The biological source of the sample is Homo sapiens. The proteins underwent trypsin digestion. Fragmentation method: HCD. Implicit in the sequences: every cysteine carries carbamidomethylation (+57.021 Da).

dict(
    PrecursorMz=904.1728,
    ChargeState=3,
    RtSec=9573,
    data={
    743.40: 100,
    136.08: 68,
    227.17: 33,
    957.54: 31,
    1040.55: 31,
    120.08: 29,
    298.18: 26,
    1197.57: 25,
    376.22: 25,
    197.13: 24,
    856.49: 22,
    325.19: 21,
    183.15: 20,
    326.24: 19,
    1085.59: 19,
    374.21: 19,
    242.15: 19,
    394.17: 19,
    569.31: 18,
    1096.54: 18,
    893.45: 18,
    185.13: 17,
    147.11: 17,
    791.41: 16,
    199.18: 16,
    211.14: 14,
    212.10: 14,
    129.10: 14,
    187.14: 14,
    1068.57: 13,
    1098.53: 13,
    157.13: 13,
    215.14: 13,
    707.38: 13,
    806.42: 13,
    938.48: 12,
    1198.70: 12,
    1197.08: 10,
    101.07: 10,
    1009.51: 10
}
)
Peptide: LIVVNQNMQPLYVLQTLPNGVTQK
ID confidence: 90%
PTMs: none; Molecular formula: C122H204N32O35S; Theoretical neutral mass: 2709.4888 Da; Precursor error: +2.9 ppm; Intensity explained: 67%; Protein's organism: Homo sapiens; Neutral mass: 2709.497 Da
Assigned peaks: 101.07 = immonium Q, 129.10 = y1-H2O, 136.08 = immonium Y, 147.11 = y1, 183.15 = int. PL-CO, 187.14 = int. TL-CO, 197.13 = int. TL-H2O, 199.18 = a2, 211.14 = int. PL, 212.10 = int. PN, 215.14 = int. TL, 227.17 = b2, 242.15 = int. LQ, 325.19 = int. LPN, 326.24 = b3, 374.21 = int. PLY, 376.22 = y3, 743.40 = y7, 856.49 = y8, 957.54 = y9, 1040.55 = b9, 1068.57 = y10-NH3, 1085.59 = y10